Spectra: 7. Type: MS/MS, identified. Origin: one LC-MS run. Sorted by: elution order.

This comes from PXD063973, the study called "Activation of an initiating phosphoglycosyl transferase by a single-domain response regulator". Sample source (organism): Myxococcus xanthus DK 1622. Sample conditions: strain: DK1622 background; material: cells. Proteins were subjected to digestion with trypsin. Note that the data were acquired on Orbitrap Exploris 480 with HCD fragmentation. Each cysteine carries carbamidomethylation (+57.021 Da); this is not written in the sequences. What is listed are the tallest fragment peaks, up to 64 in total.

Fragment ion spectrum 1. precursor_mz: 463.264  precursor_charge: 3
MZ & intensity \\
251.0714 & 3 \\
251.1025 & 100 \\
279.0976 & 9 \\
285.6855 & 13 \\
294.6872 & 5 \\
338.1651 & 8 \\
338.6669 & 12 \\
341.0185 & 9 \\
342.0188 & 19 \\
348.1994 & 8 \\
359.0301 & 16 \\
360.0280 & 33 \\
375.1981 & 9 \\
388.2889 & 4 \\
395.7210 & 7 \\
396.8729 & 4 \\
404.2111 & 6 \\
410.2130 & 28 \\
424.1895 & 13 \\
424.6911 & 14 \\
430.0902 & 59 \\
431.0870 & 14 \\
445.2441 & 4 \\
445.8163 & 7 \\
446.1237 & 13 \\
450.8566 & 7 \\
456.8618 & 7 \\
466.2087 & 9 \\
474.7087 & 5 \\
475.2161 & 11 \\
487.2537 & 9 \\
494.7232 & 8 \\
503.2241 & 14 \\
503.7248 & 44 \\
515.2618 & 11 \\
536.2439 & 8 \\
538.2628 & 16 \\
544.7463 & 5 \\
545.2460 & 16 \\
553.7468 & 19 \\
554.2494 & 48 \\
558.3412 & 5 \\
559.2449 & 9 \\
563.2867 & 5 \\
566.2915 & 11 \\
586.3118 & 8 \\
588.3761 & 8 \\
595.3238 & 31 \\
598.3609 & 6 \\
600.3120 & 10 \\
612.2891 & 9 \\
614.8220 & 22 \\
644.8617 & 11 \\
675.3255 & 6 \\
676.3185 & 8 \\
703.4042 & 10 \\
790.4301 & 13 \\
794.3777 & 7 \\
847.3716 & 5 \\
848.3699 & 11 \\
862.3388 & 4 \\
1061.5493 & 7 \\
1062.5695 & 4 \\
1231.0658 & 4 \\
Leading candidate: VVKDGVSDAELKK
Estimated confidence: 0.90
Backbone bonds with an ion: 7 of 12
Source protein: Peptidase, M16 (Pitrilysin) family (MXAN_0791, Q1DE69)
Labelled peaks: 285.69 = y5-H2O++; 294.69 = y5++; 388.29 = y3; 395.72 = y7++; 586.31 = y11-H2O++; 588.38 = y5; 595.32 = y11++; 598.36 = b6; 644.86 = y12++; 703.40 = y6; 790.43 = y7; 1061.55 = y10
Likely interfering peptide: DYTGTGDHYEAR, charge 3, m/z 462.20; its peaks: 279.10 = b2; 375.20 = y3; 538.26 = y4; 675.33 = y5; 847.37 = y7

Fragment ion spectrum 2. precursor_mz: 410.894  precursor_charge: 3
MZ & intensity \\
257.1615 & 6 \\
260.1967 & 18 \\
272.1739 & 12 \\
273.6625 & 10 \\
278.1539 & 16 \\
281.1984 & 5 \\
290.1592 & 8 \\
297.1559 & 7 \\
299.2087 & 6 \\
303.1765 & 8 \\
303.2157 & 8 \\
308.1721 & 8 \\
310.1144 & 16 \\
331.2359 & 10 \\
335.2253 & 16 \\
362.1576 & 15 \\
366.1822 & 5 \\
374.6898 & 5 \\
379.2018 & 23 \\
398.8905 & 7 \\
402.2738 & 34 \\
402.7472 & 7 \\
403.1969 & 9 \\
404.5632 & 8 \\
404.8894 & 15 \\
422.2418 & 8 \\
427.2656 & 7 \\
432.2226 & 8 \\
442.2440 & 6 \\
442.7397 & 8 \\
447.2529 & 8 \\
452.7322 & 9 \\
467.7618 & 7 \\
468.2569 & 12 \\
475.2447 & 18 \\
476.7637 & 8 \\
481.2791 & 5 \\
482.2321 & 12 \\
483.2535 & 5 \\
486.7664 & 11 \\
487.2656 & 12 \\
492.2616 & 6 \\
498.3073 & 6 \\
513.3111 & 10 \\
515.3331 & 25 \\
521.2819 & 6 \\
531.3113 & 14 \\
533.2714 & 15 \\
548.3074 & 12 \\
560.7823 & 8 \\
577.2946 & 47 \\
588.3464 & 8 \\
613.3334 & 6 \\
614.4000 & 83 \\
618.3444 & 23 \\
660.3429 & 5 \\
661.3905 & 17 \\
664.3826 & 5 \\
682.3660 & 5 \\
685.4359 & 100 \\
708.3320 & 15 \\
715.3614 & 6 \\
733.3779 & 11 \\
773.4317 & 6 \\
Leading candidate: GKIQADSEAALK
Estimated confidence: 0.99
Backbone bonds with an ion: 8 of 11
Source protein: Iron-sulfur cluster carrier protein (MXAN_3803, Q1D5T8)
Labelled peaks: 260.20 = y2; 281.20 = b3-H2O; 299.21 = b3; 331.24 = y3; 402.27 = y4; 404.89 = p-H2O+++; 427.27 = b4; 481.28 = b5-NH3; 498.31 = b5; 513.31 = y5-H2O; 531.31 = y5; 613.33 = b6; 618.34 = y6; 715.36 = y7-H2O; 733.38 = y7

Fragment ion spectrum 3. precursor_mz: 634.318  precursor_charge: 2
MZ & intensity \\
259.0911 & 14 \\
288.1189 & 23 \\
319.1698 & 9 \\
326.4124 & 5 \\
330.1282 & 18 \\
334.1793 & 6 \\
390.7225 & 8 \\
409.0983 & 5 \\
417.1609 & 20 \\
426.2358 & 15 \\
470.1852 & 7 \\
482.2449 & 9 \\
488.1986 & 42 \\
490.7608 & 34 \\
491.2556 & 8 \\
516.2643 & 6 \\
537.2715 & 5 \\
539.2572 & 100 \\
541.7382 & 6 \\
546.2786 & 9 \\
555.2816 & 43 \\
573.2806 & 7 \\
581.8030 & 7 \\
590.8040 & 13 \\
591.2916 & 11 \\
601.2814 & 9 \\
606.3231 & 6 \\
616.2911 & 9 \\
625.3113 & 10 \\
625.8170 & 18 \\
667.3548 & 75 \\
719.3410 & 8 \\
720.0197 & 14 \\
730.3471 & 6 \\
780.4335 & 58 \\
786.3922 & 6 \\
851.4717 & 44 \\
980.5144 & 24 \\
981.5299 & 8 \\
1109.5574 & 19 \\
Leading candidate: SAEEALKGYSGR
Estimated confidence: 0.99
Backbone bonds with an ion: 9 of 11
Source protein: Bifunctional protein GlmU (glmU, Q1DCI1)
Labelled peaks: 259.09 = internal EE; 288.12 = b3; 319.17 = y3; 330.13 = internal AEE; 334.18 = y6++; 390.72 = y7++; 417.16 = b4; 426.24 = y8++; 470.19 = b5-H2O; 488.20 = b5; 490.76 = y9++; 539.26 = y5; 546.28 = y10-H2O++; 555.28 = y10++; 590.80 = y11++; 601.28 = b6; 625.31 = p-H2O++; 667.35 = y6; 780.43 = y7; 786.39 = b8; 851.47 = y8; 980.51 = y9; 1109.56 = y10

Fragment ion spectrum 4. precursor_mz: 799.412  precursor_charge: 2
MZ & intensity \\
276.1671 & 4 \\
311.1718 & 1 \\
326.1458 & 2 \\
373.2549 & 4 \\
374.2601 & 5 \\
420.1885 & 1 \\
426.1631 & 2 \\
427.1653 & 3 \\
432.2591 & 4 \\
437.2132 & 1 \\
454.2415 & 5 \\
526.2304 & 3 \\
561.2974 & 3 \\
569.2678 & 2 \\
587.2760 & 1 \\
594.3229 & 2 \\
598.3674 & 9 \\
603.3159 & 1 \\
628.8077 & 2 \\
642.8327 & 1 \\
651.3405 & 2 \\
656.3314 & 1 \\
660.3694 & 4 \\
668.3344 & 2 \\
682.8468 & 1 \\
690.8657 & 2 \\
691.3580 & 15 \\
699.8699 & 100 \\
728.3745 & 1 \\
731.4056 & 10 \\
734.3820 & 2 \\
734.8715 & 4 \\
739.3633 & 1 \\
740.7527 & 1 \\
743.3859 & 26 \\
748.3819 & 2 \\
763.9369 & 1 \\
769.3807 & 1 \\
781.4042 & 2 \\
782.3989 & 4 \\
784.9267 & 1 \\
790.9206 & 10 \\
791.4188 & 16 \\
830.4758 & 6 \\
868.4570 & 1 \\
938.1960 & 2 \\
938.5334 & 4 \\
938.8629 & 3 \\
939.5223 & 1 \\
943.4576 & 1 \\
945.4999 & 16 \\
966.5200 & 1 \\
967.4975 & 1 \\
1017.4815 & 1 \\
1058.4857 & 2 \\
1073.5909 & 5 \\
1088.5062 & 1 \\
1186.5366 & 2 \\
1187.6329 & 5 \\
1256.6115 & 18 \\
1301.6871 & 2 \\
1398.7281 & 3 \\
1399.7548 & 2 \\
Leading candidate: AAAKPAAAEDDELAVR
Estimated confidence: 0.90
Backbone bonds with an ion: 3 of 15
Source protein: Adventurous-gliding motility protein Z (aglZ, Q1D823)
Labelled peaks: 628.81 = y12++; 728.37 = y14++; 1017.48 = y9; 1256.61 = y12

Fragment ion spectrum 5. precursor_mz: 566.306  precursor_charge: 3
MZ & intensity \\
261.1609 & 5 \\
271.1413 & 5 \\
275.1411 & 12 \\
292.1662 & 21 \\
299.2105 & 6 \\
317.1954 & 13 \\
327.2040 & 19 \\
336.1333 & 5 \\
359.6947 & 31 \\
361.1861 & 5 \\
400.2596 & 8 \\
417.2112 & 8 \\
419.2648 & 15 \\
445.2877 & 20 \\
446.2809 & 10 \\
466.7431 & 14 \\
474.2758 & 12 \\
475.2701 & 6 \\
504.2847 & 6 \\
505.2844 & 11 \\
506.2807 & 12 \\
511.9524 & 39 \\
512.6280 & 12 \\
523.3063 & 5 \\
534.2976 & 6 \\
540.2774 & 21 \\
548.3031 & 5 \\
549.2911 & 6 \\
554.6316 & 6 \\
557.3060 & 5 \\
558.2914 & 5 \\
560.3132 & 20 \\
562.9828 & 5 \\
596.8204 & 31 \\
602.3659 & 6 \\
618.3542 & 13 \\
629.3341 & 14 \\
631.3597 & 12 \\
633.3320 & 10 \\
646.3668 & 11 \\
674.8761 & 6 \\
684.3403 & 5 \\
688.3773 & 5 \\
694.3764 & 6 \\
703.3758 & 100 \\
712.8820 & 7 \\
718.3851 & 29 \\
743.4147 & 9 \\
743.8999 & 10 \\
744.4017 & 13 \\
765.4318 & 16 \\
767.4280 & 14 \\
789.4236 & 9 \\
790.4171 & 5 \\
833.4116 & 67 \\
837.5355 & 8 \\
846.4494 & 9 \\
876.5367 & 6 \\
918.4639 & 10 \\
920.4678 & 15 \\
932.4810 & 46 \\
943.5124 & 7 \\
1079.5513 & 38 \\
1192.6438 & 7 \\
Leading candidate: YKGGVLFVDSADKAAR
Estimated confidence: 0.99
Backbone bonds with an ion: 13 of 15
Source protein: Carboxyl transferase domain protein (MXAN_3759, Q1D5Y2)
Labelled peaks: 261.16 = internal LF; 275.14 = b2-NH3; 292.17 = b2; 317.20 = y3; 327.20 = internal GGVL; 359.69 = y7++; 417.21 = y8++; 445.29 = y4; 466.74 = y9++; 505.28 = b5; 511.95 = y15+++; 540.28 = y10++; 560.31 = y5; 596.82 = y11++; 618.35 = b6; 631.36 = y6; 646.37 = y12++; 674.88 = y13++; 694.38 = y14-H2O++; 703.38 = y14++; 718.39 = y7; 765.43 = b7; 767.43 = y15++; 833.41 = y8; 932.48 = y9; 1079.55 = y10; 1192.64 = y11

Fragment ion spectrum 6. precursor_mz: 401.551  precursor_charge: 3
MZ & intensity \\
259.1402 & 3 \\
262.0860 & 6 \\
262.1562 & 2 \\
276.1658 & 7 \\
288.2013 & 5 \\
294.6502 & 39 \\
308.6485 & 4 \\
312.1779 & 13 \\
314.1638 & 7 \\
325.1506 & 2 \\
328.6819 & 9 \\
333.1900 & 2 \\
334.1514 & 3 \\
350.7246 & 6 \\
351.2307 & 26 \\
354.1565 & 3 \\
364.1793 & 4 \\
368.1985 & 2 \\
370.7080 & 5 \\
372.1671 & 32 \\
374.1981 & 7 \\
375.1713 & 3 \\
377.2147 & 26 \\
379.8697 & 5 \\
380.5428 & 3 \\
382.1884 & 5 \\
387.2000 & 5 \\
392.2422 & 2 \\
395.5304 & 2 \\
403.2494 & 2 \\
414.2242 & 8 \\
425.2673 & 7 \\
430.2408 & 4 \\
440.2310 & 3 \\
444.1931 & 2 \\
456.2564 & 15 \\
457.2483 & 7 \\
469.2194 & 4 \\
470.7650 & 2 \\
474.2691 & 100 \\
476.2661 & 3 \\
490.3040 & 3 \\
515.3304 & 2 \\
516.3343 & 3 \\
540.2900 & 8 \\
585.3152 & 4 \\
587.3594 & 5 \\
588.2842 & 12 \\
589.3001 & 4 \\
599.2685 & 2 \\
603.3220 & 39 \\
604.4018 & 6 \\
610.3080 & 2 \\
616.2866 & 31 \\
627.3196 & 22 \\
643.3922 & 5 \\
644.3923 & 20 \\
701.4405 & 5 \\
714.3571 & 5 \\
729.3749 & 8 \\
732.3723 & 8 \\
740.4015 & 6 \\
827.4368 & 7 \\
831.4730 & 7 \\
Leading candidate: YAHPFLPTTR
Estimated confidence: 0.90
Backbone bonds with an ion: 6 of 9
Source protein: Radical SAM domain protein (MXAN_5510, Q1D120)
Labelled peaks: 259.14 = y2-NH3; 276.17 = y2; 308.65 = b5++; 354.16 = b3-H2O; 372.17 = b3; 377.21 = y3; 382.19 = internal HPF; 456.26 = y4-H2O; 457.25 = y4-NH3; 469.22 = b4; 474.27 = y4; 587.36 = y5; 616.29 = b5; 729.37 = b6; 831.47 = y7

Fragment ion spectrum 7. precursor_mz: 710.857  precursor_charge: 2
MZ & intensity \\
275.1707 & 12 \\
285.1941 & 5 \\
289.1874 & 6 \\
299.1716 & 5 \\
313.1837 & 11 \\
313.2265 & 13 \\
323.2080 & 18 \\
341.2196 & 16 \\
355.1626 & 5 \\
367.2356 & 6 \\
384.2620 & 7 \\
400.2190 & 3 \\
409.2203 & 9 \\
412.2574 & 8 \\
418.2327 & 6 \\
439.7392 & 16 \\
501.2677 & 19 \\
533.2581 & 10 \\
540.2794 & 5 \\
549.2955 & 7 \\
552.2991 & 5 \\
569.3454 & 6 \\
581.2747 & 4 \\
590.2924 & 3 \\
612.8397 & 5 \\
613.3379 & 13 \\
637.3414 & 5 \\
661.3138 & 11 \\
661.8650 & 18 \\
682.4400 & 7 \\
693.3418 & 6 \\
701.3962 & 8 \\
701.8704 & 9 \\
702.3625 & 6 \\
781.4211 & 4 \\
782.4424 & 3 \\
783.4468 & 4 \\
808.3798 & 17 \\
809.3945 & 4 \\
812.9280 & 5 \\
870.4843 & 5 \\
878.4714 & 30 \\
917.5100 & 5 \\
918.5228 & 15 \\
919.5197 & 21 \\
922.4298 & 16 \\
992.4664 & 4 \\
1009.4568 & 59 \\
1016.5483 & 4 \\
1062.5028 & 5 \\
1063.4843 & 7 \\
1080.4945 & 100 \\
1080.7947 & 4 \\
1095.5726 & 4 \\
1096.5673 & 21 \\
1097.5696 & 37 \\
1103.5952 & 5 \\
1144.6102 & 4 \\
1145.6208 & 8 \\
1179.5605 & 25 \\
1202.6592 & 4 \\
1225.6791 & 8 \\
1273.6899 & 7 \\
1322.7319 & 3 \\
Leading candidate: GALVASNFQDEAAK
Estimated confidence: 0.99
Backbone bonds with an ion: 9 of 13
Source protein: Uncharacterized protein (MXAN_5404, Q1D1C2)
Labelled peaks: 289.19 = y3; 313.23 = a4; 323.21 = b4-H2O; 341.22 = b4; 384.26 = a5; 400.22 = y4-H2O; 412.26 = b5; 418.23 = y4; 533.26 = y5; 581.27 = y11-H2O++; 590.29 = y11++; 613.34 = b7; 661.31 = y6; 808.38 = y7; 922.43 = y8; 1009.46 = y9; 1062.50 = y10-H2O; 1063.48 = y10-NH3; 1080.49 = y10; 1179.56 = y11